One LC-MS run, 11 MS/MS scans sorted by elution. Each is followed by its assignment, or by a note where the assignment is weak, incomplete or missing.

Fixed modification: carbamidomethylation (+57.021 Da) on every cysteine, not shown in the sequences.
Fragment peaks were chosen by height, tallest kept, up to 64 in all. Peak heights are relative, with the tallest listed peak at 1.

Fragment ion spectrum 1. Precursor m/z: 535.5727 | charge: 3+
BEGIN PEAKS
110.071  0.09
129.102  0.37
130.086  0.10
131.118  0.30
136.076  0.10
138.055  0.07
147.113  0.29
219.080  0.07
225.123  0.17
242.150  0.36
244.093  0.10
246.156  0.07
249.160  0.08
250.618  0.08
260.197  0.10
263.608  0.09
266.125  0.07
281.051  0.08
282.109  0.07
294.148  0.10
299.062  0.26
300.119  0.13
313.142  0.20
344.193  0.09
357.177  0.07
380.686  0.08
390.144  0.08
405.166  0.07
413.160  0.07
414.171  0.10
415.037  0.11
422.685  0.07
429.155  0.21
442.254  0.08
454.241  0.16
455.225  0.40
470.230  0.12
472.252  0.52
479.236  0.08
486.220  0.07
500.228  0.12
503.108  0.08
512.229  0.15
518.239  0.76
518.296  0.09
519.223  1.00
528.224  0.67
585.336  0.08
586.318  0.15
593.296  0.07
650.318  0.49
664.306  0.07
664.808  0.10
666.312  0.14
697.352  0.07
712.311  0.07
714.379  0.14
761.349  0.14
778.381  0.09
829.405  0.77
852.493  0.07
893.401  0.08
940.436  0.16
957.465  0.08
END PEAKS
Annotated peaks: 110.071 = imm H; 129.102 = y1-H2O; 130.086 = y1-NH3; 147.113 = y1; 260.197 = y2; 266.125 = b3; 282.109 = internal-PSD-H2O; 300.119 = internal-PSD; 313.142 = b6²⁺; 380.686 = y7-H2O²⁺; 405.166 = b8-H2O²⁺; 414.171 = b8²⁺; 429.155 = b4; 500.228 = a5; 528.224 = b5; 586.318 = y6-CH4SO; 593.296 = y5; 650.318 = y6; 712.311 = b7; 714.379 = y7-CH4SO; 761.349 = y7-NH3; 778.381 = y7; 829.405 = y8-CH4SO; 893.401 = y8
Peptide: AGHM(+31.99)VPSDQGDM(+15.99)ALK
ID confidence: 0.90
Precursor mass error: -0.5 ppm; Explained intensity: 41%; Protein match: Retinoid-inducible serine carboxypeptidase (SCPEP1, Q9HB40); Precursor neutral mass: 1603.696 Da; Stretches of unproven order: A1-H3, D11-A13

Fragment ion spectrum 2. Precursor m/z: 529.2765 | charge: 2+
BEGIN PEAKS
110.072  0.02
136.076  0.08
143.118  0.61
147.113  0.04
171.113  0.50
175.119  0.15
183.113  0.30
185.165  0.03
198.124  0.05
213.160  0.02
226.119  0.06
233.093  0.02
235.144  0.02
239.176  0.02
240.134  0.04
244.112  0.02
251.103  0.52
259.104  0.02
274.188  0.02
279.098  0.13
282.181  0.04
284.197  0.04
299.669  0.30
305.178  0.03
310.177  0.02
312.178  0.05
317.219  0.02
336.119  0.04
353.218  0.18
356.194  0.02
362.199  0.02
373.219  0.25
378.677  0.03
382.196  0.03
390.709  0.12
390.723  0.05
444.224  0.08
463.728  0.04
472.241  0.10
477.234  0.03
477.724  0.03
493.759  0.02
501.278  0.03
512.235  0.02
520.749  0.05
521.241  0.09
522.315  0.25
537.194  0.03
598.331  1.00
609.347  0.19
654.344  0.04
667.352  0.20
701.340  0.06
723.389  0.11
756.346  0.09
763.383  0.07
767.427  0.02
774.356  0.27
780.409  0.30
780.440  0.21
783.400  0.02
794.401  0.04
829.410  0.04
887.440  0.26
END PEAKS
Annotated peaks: 143.118 = a2; 171.113 = b2; 175.119 = y1; 284.197 = b3; 356.194 = y3-NH3; 373.219 = y3; 378.677 = y6-H2O²⁺; 444.224 = b4; 493.759 = y8²⁺; 501.278 = y4; 756.346 = y6-H2O; 774.356 = y6; 887.440 = y7
Peptide: AVLCP(+15.99)QPTR
ID confidence: 0.70
Precursor neutral mass: 1056.538 Da

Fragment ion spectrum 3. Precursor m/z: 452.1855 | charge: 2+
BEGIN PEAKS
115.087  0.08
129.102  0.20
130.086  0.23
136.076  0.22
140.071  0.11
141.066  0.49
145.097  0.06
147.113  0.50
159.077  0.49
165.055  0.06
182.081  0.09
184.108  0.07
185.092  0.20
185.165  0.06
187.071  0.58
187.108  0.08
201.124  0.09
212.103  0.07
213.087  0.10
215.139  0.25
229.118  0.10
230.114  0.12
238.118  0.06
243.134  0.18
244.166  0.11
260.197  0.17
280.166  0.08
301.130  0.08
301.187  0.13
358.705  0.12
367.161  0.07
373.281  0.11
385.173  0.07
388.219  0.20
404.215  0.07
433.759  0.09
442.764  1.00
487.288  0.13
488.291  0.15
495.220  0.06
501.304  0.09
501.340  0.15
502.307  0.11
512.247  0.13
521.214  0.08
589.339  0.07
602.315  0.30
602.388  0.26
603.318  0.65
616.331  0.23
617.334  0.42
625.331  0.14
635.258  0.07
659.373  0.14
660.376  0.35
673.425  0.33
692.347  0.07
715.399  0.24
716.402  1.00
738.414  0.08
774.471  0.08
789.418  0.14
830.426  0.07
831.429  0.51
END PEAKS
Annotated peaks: 136.076 = imm Y; 182.081 = y1; 301.130 = b2; 521.214 = b4; 635.258 = b5
Peptide: HYGYNSY
ID confidence: 0.50
Precursor neutral mass: 902.356 Da

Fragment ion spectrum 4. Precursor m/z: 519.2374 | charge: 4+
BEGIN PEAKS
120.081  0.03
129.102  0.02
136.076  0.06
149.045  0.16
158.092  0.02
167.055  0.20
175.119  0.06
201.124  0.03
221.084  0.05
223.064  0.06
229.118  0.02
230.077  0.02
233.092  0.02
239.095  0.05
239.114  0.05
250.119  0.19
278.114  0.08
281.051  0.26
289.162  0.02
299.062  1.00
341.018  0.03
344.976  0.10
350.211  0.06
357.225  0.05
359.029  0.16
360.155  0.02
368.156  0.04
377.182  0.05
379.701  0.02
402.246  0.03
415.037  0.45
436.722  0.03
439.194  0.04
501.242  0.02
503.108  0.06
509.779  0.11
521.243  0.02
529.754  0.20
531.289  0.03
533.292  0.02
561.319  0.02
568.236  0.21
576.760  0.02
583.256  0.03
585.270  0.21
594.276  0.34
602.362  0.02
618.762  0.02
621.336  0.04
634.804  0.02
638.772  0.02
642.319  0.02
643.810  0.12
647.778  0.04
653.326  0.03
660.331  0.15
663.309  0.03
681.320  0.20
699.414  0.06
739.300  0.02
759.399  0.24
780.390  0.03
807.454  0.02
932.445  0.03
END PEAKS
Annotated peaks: 136.076 = imm Y; 158.092 = y1-NH3; 175.119 = y1; 239.114 = b2; 368.156 = b3; 439.194 = b4; 568.236 = b5; 583.256 = y9²⁺; 594.276 = y4-NH3; 638.772 = y10-H2O²⁺; 647.778 = y10²⁺; 653.326 = a6; 663.309 = b6-H2O; 681.320 = b6; 780.390 = b7
Peptide: THEAEIVEGENH(+15.99)TYCIR
ID confidence: 0.65
Precursor neutral mass: 2072.920 Da

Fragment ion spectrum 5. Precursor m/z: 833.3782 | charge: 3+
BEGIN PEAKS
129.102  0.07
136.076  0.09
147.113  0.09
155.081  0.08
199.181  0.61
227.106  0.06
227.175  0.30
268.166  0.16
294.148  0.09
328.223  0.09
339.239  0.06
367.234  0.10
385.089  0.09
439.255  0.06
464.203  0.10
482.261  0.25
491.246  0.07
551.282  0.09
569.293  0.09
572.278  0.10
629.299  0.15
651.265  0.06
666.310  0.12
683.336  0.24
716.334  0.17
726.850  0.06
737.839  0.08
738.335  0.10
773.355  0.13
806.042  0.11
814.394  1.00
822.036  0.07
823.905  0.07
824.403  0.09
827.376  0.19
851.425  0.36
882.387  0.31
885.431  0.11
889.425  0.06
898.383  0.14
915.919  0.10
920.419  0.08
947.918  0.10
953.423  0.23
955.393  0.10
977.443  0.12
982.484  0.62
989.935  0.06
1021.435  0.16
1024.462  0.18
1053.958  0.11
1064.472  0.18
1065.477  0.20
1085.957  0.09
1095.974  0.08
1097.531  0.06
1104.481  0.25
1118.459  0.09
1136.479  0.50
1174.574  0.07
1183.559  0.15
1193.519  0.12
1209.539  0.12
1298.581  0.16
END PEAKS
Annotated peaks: 129.102 = y1-H2O; 147.113 = y1; 199.181 = a2; 227.175 = b2; 294.148 = y2; 328.223 = b3; 439.255 = b4-H2O; 737.839 = b14²⁺; 738.335 = y6; 773.355 = b15²⁺; 827.376 = parent-H2O³⁺; 882.387 = y8; 889.425 = y9-CH4SO; 953.423 = y9; 1021.435 = y20²⁺; 1024.462 = y10; 1053.958 = y21-CH4SO²⁺; 1085.957 = y21²⁺; 1104.481 = y22-CH4SO²⁺; 1136.479 = y22²⁺; 1209.539 = y13
Peptide: LLTEMVM(+31.99)SHSQGGAAAGSSEDLM(+15.99)K
ID confidence: 0.20
Alternative assignments: LLTEM(+31.99)VMSHSQGGAAAGSSEDLM(+15.99)K (0.20)
Too few site-determining ions to place the modification firmly.
Precursor neutral mass: 2497.113 Da

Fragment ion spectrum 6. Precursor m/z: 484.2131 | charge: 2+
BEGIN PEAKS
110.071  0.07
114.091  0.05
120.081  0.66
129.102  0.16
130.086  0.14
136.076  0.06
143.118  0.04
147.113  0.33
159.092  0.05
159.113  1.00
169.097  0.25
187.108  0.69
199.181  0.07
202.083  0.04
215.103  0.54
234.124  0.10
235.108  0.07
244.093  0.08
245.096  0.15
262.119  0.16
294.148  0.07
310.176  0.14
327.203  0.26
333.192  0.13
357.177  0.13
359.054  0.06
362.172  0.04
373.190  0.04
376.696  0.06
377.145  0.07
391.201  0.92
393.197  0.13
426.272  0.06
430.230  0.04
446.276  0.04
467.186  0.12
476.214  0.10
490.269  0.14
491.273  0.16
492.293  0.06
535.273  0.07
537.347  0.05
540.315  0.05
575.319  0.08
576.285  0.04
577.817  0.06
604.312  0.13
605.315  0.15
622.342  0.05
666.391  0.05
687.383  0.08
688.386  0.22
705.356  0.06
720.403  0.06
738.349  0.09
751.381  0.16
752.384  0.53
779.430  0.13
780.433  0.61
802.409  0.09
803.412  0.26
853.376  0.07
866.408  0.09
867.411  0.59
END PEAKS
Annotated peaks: 129.102 = y1-H2O; 130.086 = y1-NH3; 147.113 = y1; 159.092 = imm W; 202.083 = a2; 333.192 = y2; 446.276 = y3; 575.319 = y4; 738.349 = y5; 853.376 = y6
Peptide: NDM(+31.99)ELWK
ID confidence: 0.40
Precursor neutral mass: 966.412 Da

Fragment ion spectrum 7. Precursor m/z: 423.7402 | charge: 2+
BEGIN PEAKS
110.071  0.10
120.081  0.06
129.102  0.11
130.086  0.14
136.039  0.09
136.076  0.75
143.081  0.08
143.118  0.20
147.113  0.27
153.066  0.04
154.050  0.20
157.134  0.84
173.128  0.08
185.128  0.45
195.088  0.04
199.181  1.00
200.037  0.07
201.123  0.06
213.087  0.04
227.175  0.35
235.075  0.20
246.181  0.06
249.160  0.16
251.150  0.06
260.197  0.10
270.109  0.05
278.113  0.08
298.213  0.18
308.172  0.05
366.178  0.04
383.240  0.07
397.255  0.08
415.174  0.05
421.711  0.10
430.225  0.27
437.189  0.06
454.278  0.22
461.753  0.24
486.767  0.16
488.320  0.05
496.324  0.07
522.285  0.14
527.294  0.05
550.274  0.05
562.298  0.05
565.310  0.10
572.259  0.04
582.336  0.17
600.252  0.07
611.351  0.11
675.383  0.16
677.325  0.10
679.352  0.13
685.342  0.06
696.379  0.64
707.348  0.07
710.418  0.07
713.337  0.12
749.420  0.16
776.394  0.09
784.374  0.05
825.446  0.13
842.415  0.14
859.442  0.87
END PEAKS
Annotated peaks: 120.081 = imm F; 129.102 = y1-H2O; 130.086 = y1-NH3; 147.113 = y1; 201.123 = y2-NH3; 270.109 = b3; 675.383 = y6-NH3; 749.420 = y7
Peptide: PGDLVFAK
ID confidence: 0.50
Precursor neutral mass: 845.466 Da

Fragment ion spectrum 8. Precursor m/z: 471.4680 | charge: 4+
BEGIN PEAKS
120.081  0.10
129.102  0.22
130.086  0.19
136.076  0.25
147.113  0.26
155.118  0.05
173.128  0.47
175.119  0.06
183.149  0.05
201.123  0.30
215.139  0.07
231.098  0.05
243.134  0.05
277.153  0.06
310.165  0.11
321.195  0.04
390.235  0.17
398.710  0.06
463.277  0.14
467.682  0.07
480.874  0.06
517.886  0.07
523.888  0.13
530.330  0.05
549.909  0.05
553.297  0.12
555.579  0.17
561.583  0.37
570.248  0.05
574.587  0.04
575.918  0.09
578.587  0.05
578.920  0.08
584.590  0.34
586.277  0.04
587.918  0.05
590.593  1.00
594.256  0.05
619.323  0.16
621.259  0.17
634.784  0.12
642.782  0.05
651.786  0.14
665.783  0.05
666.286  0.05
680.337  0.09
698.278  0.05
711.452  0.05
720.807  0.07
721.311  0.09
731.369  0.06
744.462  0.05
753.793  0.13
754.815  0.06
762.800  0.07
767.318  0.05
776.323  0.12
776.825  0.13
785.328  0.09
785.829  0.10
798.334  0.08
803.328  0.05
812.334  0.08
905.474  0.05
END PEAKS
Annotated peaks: 129.102 = y1-H2O; 130.086 = y1-NH3; 136.076 = imm Y; 147.113 = y1; 173.128 = a2; 201.123 = b2; 215.139 = internal-LE-CO; 243.134 = internal-LE; 277.153 = y5²⁺; 390.235 = y4; 480.874 = y14³⁺; 523.888 = y15³⁺; 553.297 = y5; 561.583 = y16³⁺; 590.593 = y17³⁺; 621.259 = b12-H2O²⁺; 665.783 = b13²⁺; 666.286 = b13²⁺ 13C; 720.807 = y14²⁺; 721.311 = y14²⁺ 13C; 776.323 = y15-H2O²⁺; 776.825 = y15-H2O²⁺ 13C; 785.328 = y15²⁺; 785.829 = y15²⁺ 13C; 905.474 = y9
Peptide: LSLEGDHSTPPSAYGSVK plus a calcium ion in place of two protons (+37.947 Da), site not determined
ID confidence: 0.40
Precursor neutral mass: 1881.843 Da

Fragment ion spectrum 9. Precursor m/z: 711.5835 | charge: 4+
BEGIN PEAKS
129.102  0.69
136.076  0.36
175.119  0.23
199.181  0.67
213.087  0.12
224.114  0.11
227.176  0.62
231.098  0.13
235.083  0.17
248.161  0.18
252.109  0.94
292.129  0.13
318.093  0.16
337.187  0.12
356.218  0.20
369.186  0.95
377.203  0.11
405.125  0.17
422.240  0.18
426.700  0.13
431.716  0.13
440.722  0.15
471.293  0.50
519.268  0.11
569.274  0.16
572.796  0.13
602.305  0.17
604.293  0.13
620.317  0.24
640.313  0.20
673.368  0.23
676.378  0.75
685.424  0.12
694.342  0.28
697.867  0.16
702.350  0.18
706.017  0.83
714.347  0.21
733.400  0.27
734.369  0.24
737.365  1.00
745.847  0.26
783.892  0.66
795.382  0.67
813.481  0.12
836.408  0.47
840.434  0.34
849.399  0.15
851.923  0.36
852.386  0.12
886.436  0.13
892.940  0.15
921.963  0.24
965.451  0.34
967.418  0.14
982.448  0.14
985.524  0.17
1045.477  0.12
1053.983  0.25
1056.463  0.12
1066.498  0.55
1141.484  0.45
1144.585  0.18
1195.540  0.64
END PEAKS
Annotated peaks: 129.102 = y1-H2O; 224.114 = a2; 235.083 = b2-NH3; 252.109 = b2; 318.093 = internal-SDD; 337.187 = y7-CH4SO²⁺; 369.186 = y7²⁺; 405.125 = internal-SSDD; 422.240 = y4; 426.700 = y8²⁺; 519.268 = b5; 569.274 = y5; 602.305 = b6-H2O; 620.317 = b6; 640.313 = y6; 673.368 = y7-CH4SO; 733.400 = b7; 737.365 = y7; 745.847 = b14²⁺; 795.382 = b15²⁺; 851.923 = b16²⁺; 852.386 = y8; 886.436 = b17-H2O²⁺; 965.451 = y19-H2O²⁺; 967.418 = y9; 1045.477 = b20-NH3²⁺; 1053.983 = b20²⁺; 1141.484 = y11
Peptide: NHPVATLM(+31.99)ATGHPMVISSDDPAM(+15.99)FGAK
ID confidence: 0.55
Alternative assignments: NHPVATLMATGHPM(+31.99)VISSDDPAM(+15.99)FGAK (0.30)
Too few site-determining ions to place the modification firmly.
Protein match: Adenosine deaminase 2 (ADA2, Q9NZK5); Precursor neutral mass: 2842.305 Da

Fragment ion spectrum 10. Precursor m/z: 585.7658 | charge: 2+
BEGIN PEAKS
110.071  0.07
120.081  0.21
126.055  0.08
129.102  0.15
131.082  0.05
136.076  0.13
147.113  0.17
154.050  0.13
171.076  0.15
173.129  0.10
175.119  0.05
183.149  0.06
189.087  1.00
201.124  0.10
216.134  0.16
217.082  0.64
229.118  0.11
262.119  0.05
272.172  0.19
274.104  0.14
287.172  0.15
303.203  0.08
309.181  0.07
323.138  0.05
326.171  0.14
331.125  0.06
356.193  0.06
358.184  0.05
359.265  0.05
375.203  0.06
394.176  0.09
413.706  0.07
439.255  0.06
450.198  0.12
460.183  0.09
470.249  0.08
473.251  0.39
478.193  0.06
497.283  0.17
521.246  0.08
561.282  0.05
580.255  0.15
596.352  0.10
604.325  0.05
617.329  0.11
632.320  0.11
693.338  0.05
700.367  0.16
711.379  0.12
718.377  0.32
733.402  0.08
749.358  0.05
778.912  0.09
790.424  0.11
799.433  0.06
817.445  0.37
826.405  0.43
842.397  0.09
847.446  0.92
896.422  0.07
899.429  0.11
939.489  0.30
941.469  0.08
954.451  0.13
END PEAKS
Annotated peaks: 120.081 = imm F; 129.102 = y1-H2O; 147.113 = y1; 189.087 = a2; 217.082 = b2; 262.119 = internal-GGF; 274.104 = b3; 331.125 = b4; 375.203 = internal-GGFI; 450.198 = a5; 460.183 = b5-H2O; 478.193 = b5; 580.255 = y4; 693.338 = y5; 954.451 = y8
Peptide: SEGGFIW(+15.99)ACK
ID confidence: 0.50
Precursor neutral mass: 1169.517 Da

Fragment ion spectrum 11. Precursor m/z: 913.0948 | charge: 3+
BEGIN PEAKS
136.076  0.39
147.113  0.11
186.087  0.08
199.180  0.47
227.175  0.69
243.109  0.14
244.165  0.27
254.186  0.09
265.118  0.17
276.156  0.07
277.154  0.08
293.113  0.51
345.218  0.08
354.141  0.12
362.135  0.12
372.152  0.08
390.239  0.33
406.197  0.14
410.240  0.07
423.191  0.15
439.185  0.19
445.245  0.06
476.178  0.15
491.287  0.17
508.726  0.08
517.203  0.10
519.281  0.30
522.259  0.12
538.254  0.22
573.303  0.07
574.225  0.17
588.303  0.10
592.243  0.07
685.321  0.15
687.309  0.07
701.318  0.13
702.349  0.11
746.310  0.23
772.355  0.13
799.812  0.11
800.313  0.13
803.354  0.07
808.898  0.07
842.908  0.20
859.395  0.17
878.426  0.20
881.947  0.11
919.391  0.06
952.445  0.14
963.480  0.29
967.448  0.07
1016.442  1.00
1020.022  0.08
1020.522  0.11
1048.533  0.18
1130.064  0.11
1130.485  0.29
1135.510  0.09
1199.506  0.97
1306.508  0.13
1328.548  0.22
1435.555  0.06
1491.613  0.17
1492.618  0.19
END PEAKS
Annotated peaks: none
Peptide: unassigned
Precursor neutral mass: 2736.263 Da

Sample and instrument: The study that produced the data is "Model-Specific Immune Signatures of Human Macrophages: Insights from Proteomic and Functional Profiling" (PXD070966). The sample was obtained from Homo sapiens. The study compares the proteomes of primary human blood monocyte-derived macrophages with the macrophage-like cell line models THP-1 and BLaER1. Cells were left untreated or stimulated with IFN-gamma or IL-4 for 6, 24 or 48 hours and analysed by label-free proteomics alongside metabolic assays. These runs are primary macrophages from one donor, IFN-gamma-stimulated or untreated at 48 hours. Recorded for this sample: material: PBMC-derived macrophages; treatment: untreated; time: 48 h; medium: RPMI-1640 with 5% human serum and M-CSF. Digestion was done with trypsin. Fragmentation by HCD; spectra measured on Orbitrap Exploris 480.